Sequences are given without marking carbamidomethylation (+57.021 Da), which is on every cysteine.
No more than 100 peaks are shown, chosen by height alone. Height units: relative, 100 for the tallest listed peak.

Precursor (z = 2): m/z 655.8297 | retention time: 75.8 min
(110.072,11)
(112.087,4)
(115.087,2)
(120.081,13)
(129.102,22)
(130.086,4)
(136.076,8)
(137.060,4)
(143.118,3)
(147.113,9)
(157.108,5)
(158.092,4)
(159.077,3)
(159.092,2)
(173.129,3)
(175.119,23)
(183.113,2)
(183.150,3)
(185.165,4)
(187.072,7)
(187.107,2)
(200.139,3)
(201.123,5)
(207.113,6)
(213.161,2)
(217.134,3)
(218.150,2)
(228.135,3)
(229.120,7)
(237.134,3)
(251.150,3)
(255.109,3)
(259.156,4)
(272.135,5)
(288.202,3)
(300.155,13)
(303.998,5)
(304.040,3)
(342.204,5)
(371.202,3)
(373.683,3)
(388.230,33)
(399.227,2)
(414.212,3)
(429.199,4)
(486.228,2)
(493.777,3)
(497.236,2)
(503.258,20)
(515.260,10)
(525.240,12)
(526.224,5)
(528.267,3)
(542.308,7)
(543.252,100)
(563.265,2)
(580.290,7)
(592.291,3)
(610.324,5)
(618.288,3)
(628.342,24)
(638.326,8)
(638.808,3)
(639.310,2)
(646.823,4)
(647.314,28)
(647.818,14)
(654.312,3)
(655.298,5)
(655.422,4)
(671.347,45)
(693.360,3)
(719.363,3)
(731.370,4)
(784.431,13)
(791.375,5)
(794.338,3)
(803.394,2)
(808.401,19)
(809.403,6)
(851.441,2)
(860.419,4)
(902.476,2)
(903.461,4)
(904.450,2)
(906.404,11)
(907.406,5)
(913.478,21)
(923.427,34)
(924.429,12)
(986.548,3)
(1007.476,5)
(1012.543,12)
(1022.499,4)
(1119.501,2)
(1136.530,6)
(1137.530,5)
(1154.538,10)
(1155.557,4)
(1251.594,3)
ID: RFFELDDVNR
Match probability: 0.99
Close rivals: none
Mass error: +2.6 ppm | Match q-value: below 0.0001 | Organism: Helicobacter cinaedi | Measured neutral mass: 1309.645 Da | Order not fixed by the main ion series: none
Fragment annotation: immonium R-NH3 = 112.087, immonium F = 120.081, y1-H2O = 157.108, y1-NH3 = 158.092, y1 = 175.119, y2-NH3 = 272.135, y3-NH3 = 371.202, y3 = 388.230, y4-NH3 = 486.228, y4 = 503.258, b4-NH3 = 563.265, b4 = 580.290, y5 = 618.288, prec-H2O^2 = 646.823, prec-NH3^2 = 647.314, prec-NH3^2+i = 647.818, b5 = 693.360, y6 = 731.370, b6-NH3 = 791.375, b6 = 808.401, b6+i = 809.403, y7 = 860.419, b7-NH3 = 906.404, b7-NH3+i = 907.406, b7 = 923.427, b7+i = 924.429, y8 = 1007.476, b8 = 1022.499, b9-NH3 = 1119.501, b9 = 1136.530, b9+i = 1137.530, y9 = 1154.538

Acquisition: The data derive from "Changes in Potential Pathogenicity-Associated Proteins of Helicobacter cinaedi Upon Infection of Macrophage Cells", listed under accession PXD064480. The sample under study is from Helicobacter cinaedi CCUG 18818 = ATCC BAA-847. Sample conditions: strain: ATCC BAA-847. For digestion, trypsin was used. Instrument for these spectra: Q Exactive HF.